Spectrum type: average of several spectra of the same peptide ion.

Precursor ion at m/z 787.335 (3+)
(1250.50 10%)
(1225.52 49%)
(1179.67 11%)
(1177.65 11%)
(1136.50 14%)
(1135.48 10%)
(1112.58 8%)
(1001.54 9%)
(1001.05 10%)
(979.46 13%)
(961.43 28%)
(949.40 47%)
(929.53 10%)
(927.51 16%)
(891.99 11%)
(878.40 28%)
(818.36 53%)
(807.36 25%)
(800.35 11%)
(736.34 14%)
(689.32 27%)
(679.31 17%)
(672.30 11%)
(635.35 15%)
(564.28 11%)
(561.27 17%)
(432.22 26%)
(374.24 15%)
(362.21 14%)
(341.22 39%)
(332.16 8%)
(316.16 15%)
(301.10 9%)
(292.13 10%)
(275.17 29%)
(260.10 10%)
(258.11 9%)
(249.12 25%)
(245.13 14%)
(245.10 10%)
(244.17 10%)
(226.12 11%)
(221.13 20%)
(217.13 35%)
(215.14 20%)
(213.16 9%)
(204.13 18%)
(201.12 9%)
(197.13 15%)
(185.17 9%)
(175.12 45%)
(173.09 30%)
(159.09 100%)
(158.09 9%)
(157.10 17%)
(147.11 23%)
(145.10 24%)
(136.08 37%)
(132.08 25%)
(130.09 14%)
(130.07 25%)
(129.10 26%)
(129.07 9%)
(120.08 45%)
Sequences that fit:
- (fo)-IGEVHDGAATMDWMEQEQER | high, 99%
Chemical formula: C97H146N28O37S2 | Theoretical neutral mass: 2358.9845 Da | From protein: Elongation factor G (fusA, P0A6M8) | Location: 40-59
Assigned peaks:
* 175.12 = y1
* 432.22 = y3
* 561.27 = y4
* 689.32 = y5
* 818.36 = y6
* 949.40 = y7
* 1135.48 = y8
* 1250.50 = y9
* 564.28 = b5
* 679.31 = b6
* 736.34 = b7
* 807.36 = b8
* 878.40 = b9
* 979.46 = b10
* 1225.52 = b12
* 158.09 = y1-NH3
* 672.30 = y5-NH3
* 800.35 = y6-H2O
* 961.43 = b10-H2O
* 129.07 = int GA
* 145.10 = int AT-CO
* 173.09 = int AT
* 258.11 = int EQ
* 159.09 = immonium W
* 1136.50 = y8 M+1

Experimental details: Species sampled: Escherichia coli. The fragments were produced by HCD.